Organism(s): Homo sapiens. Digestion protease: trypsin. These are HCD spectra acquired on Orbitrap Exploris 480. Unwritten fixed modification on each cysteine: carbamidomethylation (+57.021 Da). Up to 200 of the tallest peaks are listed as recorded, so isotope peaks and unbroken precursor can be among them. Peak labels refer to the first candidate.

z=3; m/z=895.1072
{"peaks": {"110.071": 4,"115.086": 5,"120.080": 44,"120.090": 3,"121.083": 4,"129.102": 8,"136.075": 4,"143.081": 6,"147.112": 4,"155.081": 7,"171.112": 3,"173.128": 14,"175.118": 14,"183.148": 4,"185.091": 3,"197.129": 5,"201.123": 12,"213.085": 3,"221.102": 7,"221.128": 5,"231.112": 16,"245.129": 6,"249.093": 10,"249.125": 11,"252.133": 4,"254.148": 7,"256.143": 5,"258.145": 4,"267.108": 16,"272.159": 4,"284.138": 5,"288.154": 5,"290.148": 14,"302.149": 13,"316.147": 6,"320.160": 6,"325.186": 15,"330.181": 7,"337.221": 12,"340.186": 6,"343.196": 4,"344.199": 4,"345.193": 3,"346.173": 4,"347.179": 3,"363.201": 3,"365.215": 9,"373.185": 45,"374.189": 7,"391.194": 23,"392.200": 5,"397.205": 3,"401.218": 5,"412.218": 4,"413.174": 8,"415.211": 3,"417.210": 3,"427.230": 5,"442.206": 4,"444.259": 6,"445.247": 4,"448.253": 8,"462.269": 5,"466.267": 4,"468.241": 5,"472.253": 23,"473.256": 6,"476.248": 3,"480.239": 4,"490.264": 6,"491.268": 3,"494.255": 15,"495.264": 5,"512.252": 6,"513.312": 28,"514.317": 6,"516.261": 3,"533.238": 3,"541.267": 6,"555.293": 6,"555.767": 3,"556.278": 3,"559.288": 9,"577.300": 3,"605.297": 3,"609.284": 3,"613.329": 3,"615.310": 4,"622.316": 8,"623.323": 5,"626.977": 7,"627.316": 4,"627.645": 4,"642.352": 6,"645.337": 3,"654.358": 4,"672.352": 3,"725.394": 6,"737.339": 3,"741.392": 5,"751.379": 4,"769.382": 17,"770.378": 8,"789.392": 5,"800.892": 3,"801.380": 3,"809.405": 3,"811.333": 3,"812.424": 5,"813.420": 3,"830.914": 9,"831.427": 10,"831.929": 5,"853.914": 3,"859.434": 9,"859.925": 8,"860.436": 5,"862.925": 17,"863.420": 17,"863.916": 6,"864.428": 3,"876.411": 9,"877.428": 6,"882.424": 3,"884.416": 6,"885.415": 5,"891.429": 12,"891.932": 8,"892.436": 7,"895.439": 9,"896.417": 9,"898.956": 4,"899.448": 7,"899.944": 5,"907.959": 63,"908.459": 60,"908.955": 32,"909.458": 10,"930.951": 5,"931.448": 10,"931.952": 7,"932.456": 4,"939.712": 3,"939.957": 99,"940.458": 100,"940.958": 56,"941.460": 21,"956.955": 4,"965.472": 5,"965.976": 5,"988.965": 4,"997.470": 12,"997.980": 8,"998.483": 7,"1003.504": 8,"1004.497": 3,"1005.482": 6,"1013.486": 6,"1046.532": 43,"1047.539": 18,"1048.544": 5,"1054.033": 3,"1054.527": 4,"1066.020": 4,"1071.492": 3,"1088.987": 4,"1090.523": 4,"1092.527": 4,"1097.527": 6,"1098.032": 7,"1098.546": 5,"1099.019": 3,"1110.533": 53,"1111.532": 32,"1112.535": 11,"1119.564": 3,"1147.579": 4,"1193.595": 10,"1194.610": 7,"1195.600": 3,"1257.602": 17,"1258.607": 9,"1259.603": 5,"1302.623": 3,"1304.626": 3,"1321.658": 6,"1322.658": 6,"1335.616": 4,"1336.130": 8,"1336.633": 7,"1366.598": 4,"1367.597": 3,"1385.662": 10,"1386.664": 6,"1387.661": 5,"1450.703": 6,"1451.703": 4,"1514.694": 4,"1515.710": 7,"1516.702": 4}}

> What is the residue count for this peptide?
The peptide has 24 residues.

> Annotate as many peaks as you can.
y1 +R at 175.118; y4 +PQL at 513.312; y5 +E at 642.352; y6 +M(ox) at 789.392; y7 +S at 876.411; y8 +H at 1013.486; y9 +P at 1110.533; y9^2 at 555.767; y10 +F at 1257.602; y11 +Q at 1385.662; y12 +E at 1514.694; y14^2 +PL at 862.925; y15^2 +G at 891.429; y16^2 +P at 939.957; y17^2 +D at 997.470; y19^2 +SL at 1097.527; b2 +AA at 143.081; b3 +F at 290.148; b4 +T at 391.194; b5 +V at 490.264; b6 +S at 577.300; y6-CH4SO at 725.394; y7-CH4SO at 812.424; y9-CH4SO at 1046.532; y9-H2O at 1092.527; y10-CH4SO at 1193.595; y11-CH4SO at 1321.658; y12-CH4SO at 1450.703; y14-H2O^2 at 853.914; y15-CH4SO^2 at 859.434; y15-H2O^2 at 882.424; y16-CH4SO^2 at 907.959; y16-H2O^2 at 930.951; y16-NH3^2 at 931.448; y17-CH4SO^2 at 965.472; y17-NH3^2 at 988.965; b4-H2O at 373.185; b5-H2O at 472.253; b6-H2O at 559.288; a2 at 115.086; a4 at 363.201; a5 at 462.269; int PG at 155.081; int TV-CO at 173.128; int DP-CO at 185.091; int TV at 201.123; int DP at 213.085; int FP at 245.129; int PGP at 252.133; int TVS at 288.154; int AFT-H2O at 302.149; int SLD at 316.147; int AFT at 320.160; int PLE at 340.186; int PGPL at 365.215; int GPLE at 397.205; int PLEQ at 468.241; int PGPLE at 494.255; int PLEQF at 615.310; int PGPLEQ at 622.316; imm. H at 110.071; imm. F at 120.080; imm. F iso1 at 121.083; b4-H2O iso1 at 374.189; b4 iso1 at 392.200; b5-H2O iso1 at 473.256; b5 iso1 at 491.268; y4 iso1 at 514.317; int PGPLEQ iso1 at 623.323; y14^2 iso1 at 863.420; y14^2 iso2 at 863.916; y15^2 iso1 at 891.932; y15^2 iso2 at 892.436; y16-CH4SO^2 iso1 at 908.459; y16-CH4SO^2 iso2 at 908.955; y16-CH4SO^2 iso3 at 909.458; y16-NH3^2 iso1 at 931.952; y16-NH3^2 iso2 at 932.456; y16^2 iso1 at 940.458; y16^2 iso2 at 940.958; y16^2 iso3 at 941.460; y17-CH4SO^2 iso1 at 965.976; y17^2 iso1 at 997.980; y17^2 iso2 at 998.483; y9-CH4SO iso1 at 1047.539; y9-CH4SO iso2 at 1048.544; y19^2 iso1 at 1098.032; y9 iso1 at 1111.532; y9 iso2 at 1112.535; y10 iso1 at 1258.607; y10 iso2 at 1259.603; y11-CH4SO iso1 at 1322.658; y11 iso1 at 1386.664; y11 iso2 at 1387.661; y12-CH4SO iso1 at 1451.703; y12 iso1 at 1515.710; y12 iso2 at 1516.702

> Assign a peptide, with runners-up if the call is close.
AAFTVSLDPGPLEQFPHSM(ox)EPQLR (99%)

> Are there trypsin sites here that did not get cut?
Zero.

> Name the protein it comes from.
mRNA turnover protein 4 homolog (MRTO4, Q9UKD2), residues 131 to 154.

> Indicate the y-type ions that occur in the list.
y1, y4, y5, y6, y7, y8, y9, y10, y11, y12, y14, y15, y16, y17 and y19.